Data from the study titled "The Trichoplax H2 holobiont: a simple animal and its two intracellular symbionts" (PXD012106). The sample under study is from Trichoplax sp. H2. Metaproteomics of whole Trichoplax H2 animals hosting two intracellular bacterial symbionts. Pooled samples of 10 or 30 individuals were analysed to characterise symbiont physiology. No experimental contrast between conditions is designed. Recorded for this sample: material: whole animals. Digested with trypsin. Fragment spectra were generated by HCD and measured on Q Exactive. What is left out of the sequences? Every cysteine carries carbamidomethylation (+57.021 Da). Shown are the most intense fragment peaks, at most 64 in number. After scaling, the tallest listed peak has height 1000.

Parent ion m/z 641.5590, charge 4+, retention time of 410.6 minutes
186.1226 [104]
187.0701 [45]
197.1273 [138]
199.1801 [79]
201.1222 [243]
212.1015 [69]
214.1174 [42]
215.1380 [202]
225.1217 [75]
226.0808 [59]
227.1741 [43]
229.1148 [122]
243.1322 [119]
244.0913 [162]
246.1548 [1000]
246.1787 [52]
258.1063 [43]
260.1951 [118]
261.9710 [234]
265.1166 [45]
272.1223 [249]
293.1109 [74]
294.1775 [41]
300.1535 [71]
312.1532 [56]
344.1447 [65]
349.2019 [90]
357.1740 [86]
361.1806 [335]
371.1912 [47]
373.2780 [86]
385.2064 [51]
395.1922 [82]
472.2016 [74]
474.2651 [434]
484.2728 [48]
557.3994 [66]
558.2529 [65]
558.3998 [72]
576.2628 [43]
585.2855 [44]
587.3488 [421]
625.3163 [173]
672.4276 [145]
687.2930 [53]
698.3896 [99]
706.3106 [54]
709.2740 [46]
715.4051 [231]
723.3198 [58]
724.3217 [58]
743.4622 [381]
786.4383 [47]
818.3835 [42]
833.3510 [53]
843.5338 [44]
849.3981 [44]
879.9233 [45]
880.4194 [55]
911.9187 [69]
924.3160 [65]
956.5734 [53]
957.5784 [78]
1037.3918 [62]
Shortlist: {"GVDLDQLCEM(ox)SREDLAQLLDAR": "high, 90%"}
Precursor error: +0.6 ppm
Bond coverage: 9 of 21
Protein: 40S ribosomal protein S15 (TRIADDRAFT_35692, B3RSP2)
Position in protein: 19-40
Measured neutral mass: 2562.207 Da
Order taken from the database: G1-D3, D5-L7, C8-L15, A21-R22
Labelled peaks:
- y2 +AR, 246.15
- y3 +D, 361.18
- y4 +L, 474.27
- y5 +L, 587.35
- y5++, 294.18
- y6 +Q, 715.41
- y7 +A, 786.44
- y15++, 911.92
- b3 +GVD, 272.12
- b4 +L, 385.21
- y6-H2O++, 349.20
- y15-CH4SO++, 879.92
- int(DA), 187.07
- int(LL-CO), 199.18
- int(DL-CO), 201.12
- int(LL), 227.17
- int(DL), 229.11
- int(DQ), 244.09
- int(DLA), 300.15
- int(DLD), 344.14
- int(LDQ), 357.17
- int(DLDQ), 472.20
- y15-CH4SO++ M+1, 880.42
Apparently also in the isolation window: ELSTYELENVADALILK (3+, m/z 641.01): b2 243.13, y2 260.20, y3 373.28, y5 557.40, y6 672.43, b6 723.32, y7 743.46, y9 956.57